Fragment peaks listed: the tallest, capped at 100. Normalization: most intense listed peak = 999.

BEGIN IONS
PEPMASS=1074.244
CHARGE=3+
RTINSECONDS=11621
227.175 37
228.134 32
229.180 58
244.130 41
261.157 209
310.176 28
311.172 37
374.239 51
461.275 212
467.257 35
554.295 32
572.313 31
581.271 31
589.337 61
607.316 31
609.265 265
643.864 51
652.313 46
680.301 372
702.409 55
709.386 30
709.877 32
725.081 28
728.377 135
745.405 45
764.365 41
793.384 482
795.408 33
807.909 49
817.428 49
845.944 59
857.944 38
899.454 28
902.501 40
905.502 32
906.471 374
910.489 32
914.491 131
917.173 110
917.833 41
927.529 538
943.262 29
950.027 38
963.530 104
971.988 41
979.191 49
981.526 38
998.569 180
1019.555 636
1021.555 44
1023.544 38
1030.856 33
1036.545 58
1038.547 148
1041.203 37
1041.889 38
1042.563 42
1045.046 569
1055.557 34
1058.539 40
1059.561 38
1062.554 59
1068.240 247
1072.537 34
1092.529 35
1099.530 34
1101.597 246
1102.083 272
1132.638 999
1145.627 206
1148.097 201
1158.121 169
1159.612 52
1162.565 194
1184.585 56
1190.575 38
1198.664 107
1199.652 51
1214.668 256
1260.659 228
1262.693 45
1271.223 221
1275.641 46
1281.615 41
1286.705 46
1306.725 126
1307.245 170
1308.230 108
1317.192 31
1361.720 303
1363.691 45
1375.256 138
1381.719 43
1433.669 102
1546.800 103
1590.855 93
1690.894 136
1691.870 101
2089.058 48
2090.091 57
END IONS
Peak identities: 261.157 y2; 374.239 y3; 461.275 y4; 589.337 y5; 702.409 y6; 927.529 y8; 998.569 y9; 1145.627 y10; 1260.659 y11; 1361.720 y12; 745.405 y13++; 1546.800 y14; 817.428 y15++; 1690.894 y16; 845.944 y16++; 902.501 y17++; 2089.058 y20; 1045.046 y20++; 1101.597 y21++; 1158.121 y22++; 1214.668 y23++; 1271.223 y24++; 1306.725 y25++; 1375.256 y26++; 979.191 y28+++; 609.265 b6; 680.301 b7; 793.384 b8; 906.471 b9; 1019.555 b10; 1132.638 b11; 1286.705 b13; 643.864 b13++; 709.386 b14++; 1038.547 b21++; 244.130 y2-NH3; 572.313 y5-NH3; 910.489 y8-NH3; 981.526 y9-NH3; 1036.545 y20-NH3++; 1262.693 y24-NH3++; 581.271 a6; 1068.240 precursor-H2O+++; 227.175 int(IL); 228.134 int(LN); 554.295 int(PQLQS)
Likeliest peptide: VGEGEHAILLLPGMLGSGKTDFAPQLQSLNK, almost certain, 99%
PTMs: none; Bond coverage: 24 of 30; Source protein: Serine hydrolase BPHL (Bphl, Q8R164); Residues: 56-86; Measured neutral mass: 3219.710 Da; Stretches of unproven order: V1-E3, G4-E5, P12-G13, P24-Q25, N30-K31

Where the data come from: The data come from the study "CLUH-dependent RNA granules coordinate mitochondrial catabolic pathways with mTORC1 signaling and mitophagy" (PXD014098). organism=Mus musculus. Proteins extracted in 4% SDS, acetone precipitated, reduced/alkylated, LysC/trypsin digested, SDB-RPS StageTip desalted; Easy nLC 1000 with 50 cm C18 column, 240 min gradient, Q Exactive Plus DDA top10 HCD; MaxQuant LFQ. Conditions of this sample: material: primary hepatocytes; genotype: liver-specific Cluh knockout. Proteolysis: trypsin. The fragments were produced by HCD.